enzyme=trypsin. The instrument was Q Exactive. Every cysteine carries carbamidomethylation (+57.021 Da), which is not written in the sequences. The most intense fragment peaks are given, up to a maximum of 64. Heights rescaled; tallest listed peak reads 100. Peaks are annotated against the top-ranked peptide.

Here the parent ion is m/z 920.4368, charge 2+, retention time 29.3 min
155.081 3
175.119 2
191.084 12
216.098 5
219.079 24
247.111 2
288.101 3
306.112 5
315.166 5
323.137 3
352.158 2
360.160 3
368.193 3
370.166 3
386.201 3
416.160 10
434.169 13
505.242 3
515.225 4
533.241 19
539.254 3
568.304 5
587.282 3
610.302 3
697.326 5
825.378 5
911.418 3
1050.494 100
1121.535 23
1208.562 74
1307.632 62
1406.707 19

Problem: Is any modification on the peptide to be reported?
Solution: Reportable modification: yes; oxidation on M1.

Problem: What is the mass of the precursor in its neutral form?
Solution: A neutral mass of 1838.859 Da follows from (m/z − 1.00728) × 2.

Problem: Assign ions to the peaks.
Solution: 155.081 -> b_2-CH4SO | 175.119 -> y_1 | 191.084 -> a_2 | 216.098 -> int SQ | 219.079 -> b_2 | 288.101 -> b_3-H2O | 306.112 -> b_3 | 315.166 -> int SQV | 386.201 -> int ASQV | 416.160 -> b_4-H2O | 434.169 -> b_4 | 505.242 -> a_5 | 515.225 -> b_5-H2O | 533.241 -> b_5 | 539.254 -> y_5 | 610.302 -> y_6 | 697.326 -> y_7 | 825.378 -> y_9 | 911.418 -> precursor-H2O^2 | 1050.494 -> y_11 | 1121.535 -> y_12 | 1208.562 -> y_13 | 1307.632 -> y_14 | 1406.707 -> y_15

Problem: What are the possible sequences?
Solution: M[Oxidation]ASQVVSAPQGASAGGYSR (confident, 99%)

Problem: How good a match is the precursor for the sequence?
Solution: Theory gives m/z 920.4363; the error is then +0.5 ppm.

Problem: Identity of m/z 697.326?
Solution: The ion y_7 gives the peak at m/z 697.326; it corresponds to the last 7 residues (SAGGYSR), charge 1+.

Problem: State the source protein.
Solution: Helicase C-terminal domain-containing protein (PANT1444_LOCUS19030, A0A7S0I0R0), residues 133 to 151.